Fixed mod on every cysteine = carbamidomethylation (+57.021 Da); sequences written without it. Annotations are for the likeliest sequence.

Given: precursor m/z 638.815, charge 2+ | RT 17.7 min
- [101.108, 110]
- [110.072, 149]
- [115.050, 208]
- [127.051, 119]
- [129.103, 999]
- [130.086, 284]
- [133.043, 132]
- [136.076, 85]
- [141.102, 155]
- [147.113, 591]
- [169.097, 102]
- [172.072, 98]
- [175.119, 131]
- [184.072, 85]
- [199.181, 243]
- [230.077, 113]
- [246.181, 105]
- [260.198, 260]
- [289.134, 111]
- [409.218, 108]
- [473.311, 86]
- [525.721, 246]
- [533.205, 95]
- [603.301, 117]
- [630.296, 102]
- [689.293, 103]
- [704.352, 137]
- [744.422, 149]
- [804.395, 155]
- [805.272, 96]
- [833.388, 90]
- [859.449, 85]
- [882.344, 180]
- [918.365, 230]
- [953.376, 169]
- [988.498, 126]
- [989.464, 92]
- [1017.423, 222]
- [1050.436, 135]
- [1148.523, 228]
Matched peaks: 147.113 is y1+ +K, 260.198 is y2+ +I, 473.311 is y4+ +NV, 744.422 is y7+ +GVD, 859.449 is y8+ +D, 988.498 is y9+ +E, 1148.523 is y10+ +C, 289.134 is b2+ +KC, 533.205 is b4+ +ED, 689.293 is b6+ +GV, 918.365 is b8+ +DN, 1017.423 is b9+ +V, 129.103 is y1-H2O+, 130.086 is y1-NH3+, 101.108 is a1+, 630.296 is precursor-NH3++, 133.043 is Imm-C(cam)
Likeliest peptide: KCEDGVDNVIK
Posterior probability: 99%
Elemental formula: C52H89N15O20S
Intensity explained: 56%
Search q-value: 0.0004
Observed mass: 1275.615 Da

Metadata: Proteolytic enzyme: trypsin. Fragmentation was carried out by HCD.